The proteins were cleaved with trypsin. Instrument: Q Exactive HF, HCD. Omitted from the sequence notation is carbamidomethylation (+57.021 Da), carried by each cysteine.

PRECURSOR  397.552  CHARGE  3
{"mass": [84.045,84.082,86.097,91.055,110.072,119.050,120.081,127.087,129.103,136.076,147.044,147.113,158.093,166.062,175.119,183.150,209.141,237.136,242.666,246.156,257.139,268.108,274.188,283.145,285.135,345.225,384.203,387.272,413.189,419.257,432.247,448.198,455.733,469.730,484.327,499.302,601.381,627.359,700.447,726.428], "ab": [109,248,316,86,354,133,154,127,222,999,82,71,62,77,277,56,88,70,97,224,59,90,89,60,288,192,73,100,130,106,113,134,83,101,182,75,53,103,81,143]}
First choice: no peptide assigned
Precursor neutral mass: 1189.634 Da